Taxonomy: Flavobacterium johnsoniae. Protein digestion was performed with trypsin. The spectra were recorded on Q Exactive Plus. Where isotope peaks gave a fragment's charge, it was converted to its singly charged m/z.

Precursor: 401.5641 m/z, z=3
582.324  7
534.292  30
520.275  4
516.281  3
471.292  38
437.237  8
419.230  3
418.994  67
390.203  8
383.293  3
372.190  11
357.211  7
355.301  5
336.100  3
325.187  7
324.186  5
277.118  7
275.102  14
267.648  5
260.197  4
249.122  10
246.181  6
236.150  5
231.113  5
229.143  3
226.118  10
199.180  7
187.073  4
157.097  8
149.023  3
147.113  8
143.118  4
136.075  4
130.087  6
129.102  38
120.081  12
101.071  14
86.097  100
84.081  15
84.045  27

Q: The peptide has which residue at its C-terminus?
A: It is lysine (K).

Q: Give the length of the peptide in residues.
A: Number of residues: 10.

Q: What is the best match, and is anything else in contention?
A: EFLITQPQVK (confidence 0.99)

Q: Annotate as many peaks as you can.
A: 84.045 (imm E-H2O); 84.081 (imm K-NH3); 86.097 (imm L/I); 101.071 (imm Q); 120.081 (imm F); 129.102 (y1-H2O); 130.087 (y1-NH3); 147.113 (y1); 226.118 (int. QP); 236.150 (y4++); 246.181 (y2); 249.122 (a2); 277.118 (b2); 325.187 (int. PQV); 357.211 (y3-NH3); 372.190 (b3-H2O); 390.203 (b3); 471.292 (y4); 582.324 (y5-NH3)

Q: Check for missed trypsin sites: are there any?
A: None present.

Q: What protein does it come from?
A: Predicted pyrophosphatase or phosphodiesterase, AlkP superfamily (SAMN05444388_102662, A0A1M5JRF8), residues 417 to 426.